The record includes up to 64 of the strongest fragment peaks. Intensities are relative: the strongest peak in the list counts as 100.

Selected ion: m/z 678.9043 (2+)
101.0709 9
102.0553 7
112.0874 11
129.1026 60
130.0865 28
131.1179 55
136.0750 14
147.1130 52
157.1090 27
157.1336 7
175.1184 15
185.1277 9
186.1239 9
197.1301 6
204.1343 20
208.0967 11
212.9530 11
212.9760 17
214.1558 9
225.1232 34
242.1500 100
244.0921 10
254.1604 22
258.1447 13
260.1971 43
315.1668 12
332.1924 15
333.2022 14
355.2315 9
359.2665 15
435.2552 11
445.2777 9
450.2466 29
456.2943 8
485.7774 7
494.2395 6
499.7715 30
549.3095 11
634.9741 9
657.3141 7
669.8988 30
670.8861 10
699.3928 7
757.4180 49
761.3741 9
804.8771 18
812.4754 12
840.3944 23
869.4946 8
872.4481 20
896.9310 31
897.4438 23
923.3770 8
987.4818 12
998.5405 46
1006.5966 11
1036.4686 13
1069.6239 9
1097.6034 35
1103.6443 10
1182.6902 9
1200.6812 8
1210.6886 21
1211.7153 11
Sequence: RPPPPPGLGEVLK
Conf.: 0.99
Other candidates: n/a
Molecular formula: C63H105N17O16; Bond coverage: 9 of 12; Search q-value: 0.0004; Organism: Bos taurus; Precursor neutral mass: 1355.794 Da; Peptide ends: one end was not made by the enzyme
Fragment annotation:
- 102.0553: imm E
- 112.0874: imm R-NH3
- 129.1026: y1-H2O
- 130.0865: y1-NH3
- 147.1130: y1
- 254.1604: b2
- 260.1971: y2
- 333.2022: b3-H2O
- 359.2665: y3
- 435.2552: b9++
- 499.7715: b10++
- 549.3095: b11++
- 669.8988: p-H2O++
- 699.3928: b7
- 812.4754: b8
- 869.4946: b9
- 998.5405: b10
- 1006.5966: y10
- 1097.6034: b11
- 1103.6443: y11
- 1182.6902: y12-H2O
- 1200.6812: y12
- 1210.6886: b12

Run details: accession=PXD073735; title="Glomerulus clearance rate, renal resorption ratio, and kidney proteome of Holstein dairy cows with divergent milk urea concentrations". The biological source of the sample is Bos taurus. The sample: strain: German Holstein; material: kidney cortex and medulla; medium: total mixed ration, 15% crude protein. For digestion, trypsin was used. Instrument for these spectra: Q Exactive HF.